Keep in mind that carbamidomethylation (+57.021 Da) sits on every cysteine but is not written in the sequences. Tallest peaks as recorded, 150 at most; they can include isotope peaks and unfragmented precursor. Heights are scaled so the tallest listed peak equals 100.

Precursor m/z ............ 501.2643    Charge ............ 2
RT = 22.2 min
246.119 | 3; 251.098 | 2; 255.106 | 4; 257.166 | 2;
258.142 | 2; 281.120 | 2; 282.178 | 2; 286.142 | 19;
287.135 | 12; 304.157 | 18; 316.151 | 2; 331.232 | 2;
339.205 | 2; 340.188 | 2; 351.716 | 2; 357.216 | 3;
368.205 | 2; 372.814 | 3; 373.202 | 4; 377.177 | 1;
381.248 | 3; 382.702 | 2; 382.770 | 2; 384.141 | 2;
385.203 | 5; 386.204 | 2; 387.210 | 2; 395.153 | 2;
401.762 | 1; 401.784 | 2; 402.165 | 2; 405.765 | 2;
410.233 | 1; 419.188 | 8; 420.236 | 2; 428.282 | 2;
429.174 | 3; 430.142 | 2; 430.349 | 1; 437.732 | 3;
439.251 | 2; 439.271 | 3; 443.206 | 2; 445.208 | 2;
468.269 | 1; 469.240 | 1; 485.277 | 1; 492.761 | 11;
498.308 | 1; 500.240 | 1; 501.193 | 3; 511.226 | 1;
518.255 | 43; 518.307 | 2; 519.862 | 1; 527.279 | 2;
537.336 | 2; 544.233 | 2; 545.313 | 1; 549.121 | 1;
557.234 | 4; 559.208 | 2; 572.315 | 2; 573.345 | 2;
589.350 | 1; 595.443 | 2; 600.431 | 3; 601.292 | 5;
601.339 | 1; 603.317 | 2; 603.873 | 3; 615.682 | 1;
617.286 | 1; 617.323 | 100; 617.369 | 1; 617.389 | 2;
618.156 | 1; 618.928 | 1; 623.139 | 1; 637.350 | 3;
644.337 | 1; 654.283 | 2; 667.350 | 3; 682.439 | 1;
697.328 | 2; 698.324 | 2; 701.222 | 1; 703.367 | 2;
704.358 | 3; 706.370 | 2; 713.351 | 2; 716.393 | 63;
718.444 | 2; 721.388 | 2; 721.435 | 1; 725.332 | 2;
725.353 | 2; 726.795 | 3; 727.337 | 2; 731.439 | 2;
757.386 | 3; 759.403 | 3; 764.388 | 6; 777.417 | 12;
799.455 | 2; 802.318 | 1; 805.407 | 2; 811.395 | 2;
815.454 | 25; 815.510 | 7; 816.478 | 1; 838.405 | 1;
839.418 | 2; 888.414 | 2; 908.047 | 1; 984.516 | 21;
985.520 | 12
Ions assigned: 304.157 = y2+ +ER; 419.188 = y3+ +D; 518.255 = y4+ +V; 617.323 = y5+ +V; 716.393 = y6+ +V; 815.454 = y7+ +V; 286.142 = b3+ +GEV; 385.203 = b4+ +V; 287.135 = y2-NH3+; 402.165 = y3-NH3+; 258.142 = a3+; 492.761 = precursor-NH3++; 386.204 = b4+ iso1
First choice: GEVVVVDER
Estimated probability: 99%
PTMs: none; Share of listed intensity explained: 56%; Cleavages seen: 6 of 8; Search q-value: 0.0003; From protein: Flagellar motor switch protein FliN (fliN, Q03593); Protein positions: 87-95; Organism: Caulobacter vibrioides; Residues the ladder does not order: G1-E2, E8-R9

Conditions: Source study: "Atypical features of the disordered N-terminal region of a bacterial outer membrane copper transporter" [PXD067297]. Species: Caulobacter vibrioides NA1000. enzyme=trypsin. Recorded on timsTOF Pro.